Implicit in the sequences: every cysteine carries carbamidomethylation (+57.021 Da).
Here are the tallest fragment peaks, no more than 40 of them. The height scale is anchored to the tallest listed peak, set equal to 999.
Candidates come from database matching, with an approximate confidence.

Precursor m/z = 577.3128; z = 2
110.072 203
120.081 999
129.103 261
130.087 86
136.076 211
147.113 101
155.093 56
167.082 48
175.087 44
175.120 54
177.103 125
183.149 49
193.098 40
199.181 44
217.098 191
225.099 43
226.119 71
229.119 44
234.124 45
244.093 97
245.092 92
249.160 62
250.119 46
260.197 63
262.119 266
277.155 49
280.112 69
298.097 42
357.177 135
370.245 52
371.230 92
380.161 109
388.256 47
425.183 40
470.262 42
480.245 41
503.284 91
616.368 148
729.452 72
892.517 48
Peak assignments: y1 +K = 147.113; y2 +L = 260.197; y3 +Q = 388.256; y4 +D = 503.284; y5 +L = 616.368; y6 +L = 729.452; y7 +Y = 892.517; b2 +FN = 262.119; b3 +Y = 425.183; y1-H2O = 129.103; y1-NH3 = 130.087; y3-H2O = 370.245; y3-NH3 = 371.230; b2-NH3 = 245.092; a2 = 234.124; internal LD = 229.119; internal DQ = 244.093; internal YL-CO = 249.160; internal YL = 277.155; internal LDQ = 357.177; internal LLDQ = 470.262; F immonium = 120.081; Y immonium = 136.076
Putative peptide: FNYLLDQLK
Estimated probability: 90%
Modified residues: none | Monoisotopic mass: 1152.6179 Da | Error: -5.9 ppm | Matched intensity: 71% | Bonds covered: 7 of 8 | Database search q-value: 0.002 | Neutral mass: 1152.611 Da | Stretches of unproven order: F1-N2

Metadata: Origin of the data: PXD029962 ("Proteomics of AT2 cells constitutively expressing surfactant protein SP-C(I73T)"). The sample analysed here came from Mus musculus. The sample: strain: C57BL/6J; material: isolated lung alveolar type 2 cells; genotype: wild type (WT/CreERT). Protease for the digest: trypsin. Spectra were recorded on Q Exactive HF using HCD fragmentation.